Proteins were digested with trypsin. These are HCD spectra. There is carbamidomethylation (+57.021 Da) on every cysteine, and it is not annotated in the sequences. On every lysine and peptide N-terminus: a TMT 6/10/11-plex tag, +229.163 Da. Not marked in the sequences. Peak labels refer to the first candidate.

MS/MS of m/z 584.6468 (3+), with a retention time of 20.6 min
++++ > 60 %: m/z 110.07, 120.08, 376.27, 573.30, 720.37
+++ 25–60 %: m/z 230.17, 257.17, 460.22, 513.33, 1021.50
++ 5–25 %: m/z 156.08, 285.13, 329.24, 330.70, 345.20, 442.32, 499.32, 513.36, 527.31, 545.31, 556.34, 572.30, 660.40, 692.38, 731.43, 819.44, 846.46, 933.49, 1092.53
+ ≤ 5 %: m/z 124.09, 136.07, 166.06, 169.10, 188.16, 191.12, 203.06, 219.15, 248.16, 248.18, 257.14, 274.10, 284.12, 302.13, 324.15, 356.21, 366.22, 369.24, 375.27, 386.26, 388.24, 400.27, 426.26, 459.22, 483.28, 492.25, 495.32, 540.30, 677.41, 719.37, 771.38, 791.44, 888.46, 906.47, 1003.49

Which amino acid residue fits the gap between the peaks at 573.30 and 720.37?
A gap of 147.07 fits phenylalanine (F), residue mass 147.07.

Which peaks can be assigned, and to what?
Imm-H: 110.07
Imm-F: 120.08
internal SD: 203.06
whole tag: 230.17
internal FH-CO: 257.14
y2 2+: 257.17
internal SDA: 274.10
internal VSD-H2O: 284.12
internal FH: 285.13
internal VSD: 302.13
y3 2+: 330.70
b1: 345.20
y4 2+: 366.22
y1: 376.27
b2: 460.22
y2-H2O: 495.32
y2: 513.33
a3: 545.31
b3: 573.30
y3: 660.40
a4: 692.38
b4: 720.37
y4: 731.43
a5: 791.44
b5: 819.44
y5: 846.46
b6-H2O: 888.46
b6: 906.47
y6: 933.49
b7-H2O: 1003.49
b7: 1021.50
b8: 1092.53

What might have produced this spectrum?
DDLFVSDAFHK, 0.99

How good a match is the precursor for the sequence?
The calculated m/z is 584.6505, so the error is -6.3 ppm.

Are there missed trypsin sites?
Missed cleavages: none.

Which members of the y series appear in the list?
y1, y2, y3, y4, y5 and y6.

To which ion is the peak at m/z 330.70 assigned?
The peak at m/z 330.70 is assigned to y3 2+, which represents the last 3 residues (FHK), charge 2+.